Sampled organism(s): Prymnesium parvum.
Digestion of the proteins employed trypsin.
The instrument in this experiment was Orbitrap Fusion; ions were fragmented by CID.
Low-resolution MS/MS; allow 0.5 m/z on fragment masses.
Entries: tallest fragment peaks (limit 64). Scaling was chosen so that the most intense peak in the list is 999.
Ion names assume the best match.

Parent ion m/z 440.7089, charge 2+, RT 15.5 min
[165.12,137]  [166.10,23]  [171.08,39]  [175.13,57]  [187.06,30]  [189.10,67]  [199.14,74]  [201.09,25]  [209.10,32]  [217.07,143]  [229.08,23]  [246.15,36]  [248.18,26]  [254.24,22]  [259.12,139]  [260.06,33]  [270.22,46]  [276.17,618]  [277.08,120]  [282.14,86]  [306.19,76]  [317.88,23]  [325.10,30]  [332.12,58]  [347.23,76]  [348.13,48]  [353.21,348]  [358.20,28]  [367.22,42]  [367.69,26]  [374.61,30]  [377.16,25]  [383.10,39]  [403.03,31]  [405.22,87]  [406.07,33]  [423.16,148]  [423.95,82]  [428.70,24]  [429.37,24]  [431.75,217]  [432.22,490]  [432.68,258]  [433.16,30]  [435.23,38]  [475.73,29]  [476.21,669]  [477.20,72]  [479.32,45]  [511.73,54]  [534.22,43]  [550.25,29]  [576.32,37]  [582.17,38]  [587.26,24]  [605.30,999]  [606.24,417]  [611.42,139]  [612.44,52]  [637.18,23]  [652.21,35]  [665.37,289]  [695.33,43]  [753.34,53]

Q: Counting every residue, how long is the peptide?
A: Peptide length = 7 residues.

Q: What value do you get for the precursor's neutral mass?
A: 879.403 Da [(m/z − 1.00728) × 2].

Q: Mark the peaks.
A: 175.13 -> y1, 246.15 -> y2, 248.18 -> a2, 259.12 -> b2-17, 276.17 -> b2, 347.23 -> y3, 377.16 -> a3, 405.22 -> b3, 406.07 -> b3 13C, 431.75 -> precursor-18(2+), 432.68 -> precursor-17(2+), 476.21 -> y4, 477.20 -> y4 13C, 534.22 -> b4, 587.26 -> y5-18, 605.30 -> y5, 606.24 -> y5 13C

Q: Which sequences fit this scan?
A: FQEETAR
Assignment confidence: 0.99
Alternatives: nothing close

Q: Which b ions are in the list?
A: b2, b3 and b4.

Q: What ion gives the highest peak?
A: The signal at m/z 605.30 corresponds to y5, namely the last 5 residues (EETAR), charge 1+.

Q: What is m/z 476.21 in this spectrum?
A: You are looking at y4 at m/z 476.21, which corresponds to the last 4 residues (ETAR), charge 1+.

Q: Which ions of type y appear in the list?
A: y1, y2, y3, y4 and y5.